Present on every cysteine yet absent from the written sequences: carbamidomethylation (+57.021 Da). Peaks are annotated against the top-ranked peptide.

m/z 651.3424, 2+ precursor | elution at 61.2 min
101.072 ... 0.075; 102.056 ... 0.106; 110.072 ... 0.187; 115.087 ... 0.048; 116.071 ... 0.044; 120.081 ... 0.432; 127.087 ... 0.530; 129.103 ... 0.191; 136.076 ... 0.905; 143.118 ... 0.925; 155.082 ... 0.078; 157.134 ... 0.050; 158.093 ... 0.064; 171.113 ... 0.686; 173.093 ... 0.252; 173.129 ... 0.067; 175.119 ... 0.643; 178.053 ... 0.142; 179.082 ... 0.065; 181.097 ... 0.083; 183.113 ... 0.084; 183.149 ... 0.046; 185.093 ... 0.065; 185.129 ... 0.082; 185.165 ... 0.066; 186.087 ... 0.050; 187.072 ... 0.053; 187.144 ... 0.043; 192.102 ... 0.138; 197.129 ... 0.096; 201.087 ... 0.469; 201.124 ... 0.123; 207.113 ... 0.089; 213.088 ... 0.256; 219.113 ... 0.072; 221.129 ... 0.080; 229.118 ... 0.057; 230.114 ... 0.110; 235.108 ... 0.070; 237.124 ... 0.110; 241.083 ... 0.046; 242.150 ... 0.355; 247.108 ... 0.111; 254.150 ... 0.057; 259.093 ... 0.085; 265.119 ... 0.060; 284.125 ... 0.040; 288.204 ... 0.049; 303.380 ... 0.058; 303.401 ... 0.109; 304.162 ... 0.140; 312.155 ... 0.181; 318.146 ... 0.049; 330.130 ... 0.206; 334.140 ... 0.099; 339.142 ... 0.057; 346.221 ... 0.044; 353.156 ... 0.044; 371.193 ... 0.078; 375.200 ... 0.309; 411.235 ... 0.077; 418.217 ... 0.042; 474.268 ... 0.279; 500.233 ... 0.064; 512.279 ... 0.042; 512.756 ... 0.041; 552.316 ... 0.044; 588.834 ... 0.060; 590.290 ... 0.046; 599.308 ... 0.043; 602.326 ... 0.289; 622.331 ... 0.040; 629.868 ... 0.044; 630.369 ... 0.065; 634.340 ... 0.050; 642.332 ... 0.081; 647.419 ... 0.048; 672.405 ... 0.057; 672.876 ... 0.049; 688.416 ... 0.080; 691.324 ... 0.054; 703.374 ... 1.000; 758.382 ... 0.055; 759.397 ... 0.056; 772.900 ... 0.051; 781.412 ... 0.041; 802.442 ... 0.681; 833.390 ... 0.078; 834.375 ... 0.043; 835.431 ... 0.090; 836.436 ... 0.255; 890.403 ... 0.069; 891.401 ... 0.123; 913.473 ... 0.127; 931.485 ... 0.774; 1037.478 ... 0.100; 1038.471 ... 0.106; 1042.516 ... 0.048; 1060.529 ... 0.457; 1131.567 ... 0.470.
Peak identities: y1 +R = 175.119 | y2 +E = 304.162 | y3 +A = 375.200 | y4 +V = 474.268 | y5 +Q = 602.326 | y6 +T = 703.374 | y7 +V = 802.442 | y8 +E = 931.485 | y9 +E = 1060.529 | y10 +A = 1131.567 | b2 +GI = 171.113 | b3 +A = 242.150 | b4 +E = 371.193 | b5 +E = 500.233 | b6 +V = 599.308 | y1-NH3 = 158.093 | y8-H2O = 913.473 | y9-H2O = 1042.516 | a2 = 143.118 | precursor-H2O^2 = 642.332 | int IA-CO = 157.134 | int AE-CO = 173.093 | int VT-CO = 173.129 | int VT-H2O = 183.113 | int IA = 185.129 | int AE = 201.087 | int VT = 201.124 | int EV = 229.118 | int TQ = 230.114 | int EE-H2O = 241.083 | int EE = 259.093 | int AEE = 330.130 | immonium Q = 101.072 | immonium E = 102.056
Rank 1: GIAEEVTQVAER
Reliability: 0.99
Not ruled out: none
Theoretical neutral mass: 1300.6623 Da
Precursor error: +6.1 ppm
Intensity explained: 58%
Observed mass: 1300.670 Da
Order taken from the database: G1-I2

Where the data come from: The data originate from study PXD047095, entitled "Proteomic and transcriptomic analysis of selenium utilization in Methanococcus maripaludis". Organism(s): Methanococcus maripaludis. Conditions of this sample: strain: JJ (DSM 2067); genome: CP026606; material: cells; medium: McSe medium. Digestion enzyme: trypsin. MS instrument: Q Exactive | fragmentation: HCD.